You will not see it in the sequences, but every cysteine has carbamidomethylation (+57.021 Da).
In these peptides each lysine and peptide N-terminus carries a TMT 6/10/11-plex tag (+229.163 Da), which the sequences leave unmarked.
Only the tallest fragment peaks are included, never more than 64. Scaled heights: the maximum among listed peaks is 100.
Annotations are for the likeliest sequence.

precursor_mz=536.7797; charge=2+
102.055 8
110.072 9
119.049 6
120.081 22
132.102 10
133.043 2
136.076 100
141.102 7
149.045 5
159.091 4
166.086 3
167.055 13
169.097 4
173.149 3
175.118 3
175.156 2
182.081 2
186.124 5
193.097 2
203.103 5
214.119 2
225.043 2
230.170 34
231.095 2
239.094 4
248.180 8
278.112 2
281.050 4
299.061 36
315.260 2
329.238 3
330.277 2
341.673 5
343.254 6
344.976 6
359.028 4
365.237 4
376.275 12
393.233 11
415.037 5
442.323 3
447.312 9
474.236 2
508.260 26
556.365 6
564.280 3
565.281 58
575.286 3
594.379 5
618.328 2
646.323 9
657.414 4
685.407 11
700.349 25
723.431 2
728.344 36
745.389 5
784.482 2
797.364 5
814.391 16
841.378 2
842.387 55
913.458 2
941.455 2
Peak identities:
y1: 132.102
imm Y: 136.076
int NV-28: 186.124
int NV: 214.119
cleaved tag: 230.170
int YN: 278.112
a1: 365.237
b1: 393.233
b2: 508.260
b3: 565.281
a4: 700.349
b4: 728.344
a5: 814.391
b5: 842.387
a6: 913.458
b6: 941.455
Top candidate: YDGYNVL - strong
Modifications: only the fixed ones
Chemical formula: C47[13C]4H74N9[15N]O15
Calculated mass: 1071.5440 Da
Matched intensity: 59%
Cleavages seen: 6 of 6
Neutral mass: 1071.545 Da
Peptide ends: one end was not made by the enzyme
Order taken from the database: none

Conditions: Material from Equus caballus was analysed. Conditions of this sample: material: saliva; mixed conditions: acute abdominal disease and healthy horses with pooled internal standard. The protease here was trypsin. Run on Q Exactive Plus.